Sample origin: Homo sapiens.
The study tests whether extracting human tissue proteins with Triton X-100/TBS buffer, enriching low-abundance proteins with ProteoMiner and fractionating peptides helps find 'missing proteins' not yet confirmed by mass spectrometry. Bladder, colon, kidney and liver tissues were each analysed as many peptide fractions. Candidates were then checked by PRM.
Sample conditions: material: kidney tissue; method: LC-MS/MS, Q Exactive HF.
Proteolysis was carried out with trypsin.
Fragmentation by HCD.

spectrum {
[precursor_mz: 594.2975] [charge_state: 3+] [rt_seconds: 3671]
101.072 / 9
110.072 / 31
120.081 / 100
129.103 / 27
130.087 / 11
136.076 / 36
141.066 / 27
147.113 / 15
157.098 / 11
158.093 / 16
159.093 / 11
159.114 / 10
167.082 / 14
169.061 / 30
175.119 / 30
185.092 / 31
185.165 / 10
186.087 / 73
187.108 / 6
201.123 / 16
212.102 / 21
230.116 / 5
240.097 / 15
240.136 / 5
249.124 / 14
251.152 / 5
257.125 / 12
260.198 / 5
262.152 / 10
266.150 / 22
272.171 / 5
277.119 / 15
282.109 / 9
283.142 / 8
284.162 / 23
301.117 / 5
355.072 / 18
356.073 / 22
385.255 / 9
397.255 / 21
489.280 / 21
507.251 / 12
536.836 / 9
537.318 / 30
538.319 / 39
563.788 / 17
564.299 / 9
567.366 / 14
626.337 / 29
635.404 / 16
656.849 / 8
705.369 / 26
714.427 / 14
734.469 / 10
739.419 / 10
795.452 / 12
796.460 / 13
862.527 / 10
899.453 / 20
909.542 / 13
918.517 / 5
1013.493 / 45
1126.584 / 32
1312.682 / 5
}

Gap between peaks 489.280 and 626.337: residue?
The gap comes to 137.057. The residue that fits is histidine (H), residue mass 137.059.

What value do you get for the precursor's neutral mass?
The calculation (m/z − 1.00728) × 3 returns 1779.871 Da.

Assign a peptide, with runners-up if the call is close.
ANADPSVINC(cam)LHNLSR
Confidence: near certain
Close rivals: none found

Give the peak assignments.
175.12 [y1], 262.15 [y2], 489.28 [y4], 626.34 [y5], 739.42 [y6], 899.45 [y7], 1013.49 [y8], 507.25 [y8^2], 1126.58 [y9], 563.79 [y9^2], 1312.68 [y11], 656.85 [y11^2], 705.37 [y12^2], 186.09 [b2], 257.13 [b3], 169.06 [b2-17], 240.10 [b3-17], 158.09 [a2], 266.15 [int(PSV-18)], 284.16 [int(PSV)], 301.12 [int(NAD)], 110.07 [imm. H]

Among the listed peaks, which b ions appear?
b2 and b3.

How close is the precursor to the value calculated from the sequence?
The calculated value is m/z 594.2968, and the resulting error is +1.2 ppm.

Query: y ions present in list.
y1, y2, y4, y5, y6, y7, y8, y9, y11 and y12.

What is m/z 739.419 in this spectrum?
m/z 739.419 is due to y6, that is, the last 6 residues (LHNLSR), charge 1+.